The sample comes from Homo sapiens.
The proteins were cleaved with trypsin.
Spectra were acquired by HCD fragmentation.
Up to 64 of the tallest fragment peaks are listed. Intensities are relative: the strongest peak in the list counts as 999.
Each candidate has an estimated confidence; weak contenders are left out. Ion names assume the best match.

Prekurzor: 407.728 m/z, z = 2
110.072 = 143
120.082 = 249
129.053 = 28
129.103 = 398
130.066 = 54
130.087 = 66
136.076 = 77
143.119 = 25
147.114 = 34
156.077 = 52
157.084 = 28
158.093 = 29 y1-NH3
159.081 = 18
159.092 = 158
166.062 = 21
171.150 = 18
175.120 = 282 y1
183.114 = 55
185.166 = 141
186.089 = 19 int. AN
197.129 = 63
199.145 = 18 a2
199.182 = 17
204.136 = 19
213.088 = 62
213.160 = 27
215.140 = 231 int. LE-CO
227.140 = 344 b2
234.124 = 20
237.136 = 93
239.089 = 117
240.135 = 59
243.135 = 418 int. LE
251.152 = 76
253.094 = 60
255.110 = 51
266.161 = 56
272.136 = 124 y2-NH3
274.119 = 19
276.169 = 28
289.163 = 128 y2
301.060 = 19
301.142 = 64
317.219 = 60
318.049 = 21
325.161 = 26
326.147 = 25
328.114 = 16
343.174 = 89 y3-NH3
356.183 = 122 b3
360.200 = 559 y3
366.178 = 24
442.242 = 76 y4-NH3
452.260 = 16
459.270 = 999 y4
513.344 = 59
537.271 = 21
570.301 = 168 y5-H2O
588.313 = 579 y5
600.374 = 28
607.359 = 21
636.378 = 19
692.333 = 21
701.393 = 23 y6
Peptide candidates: {"(+42.01)-ALEVANR": "secure, 99%"}
Modified residues: acetylation on the N-terminus | Theoretical neutral mass: 813.4345 Da | Organism: Homo sapiens | Precursor neutral mass: 813.441 Da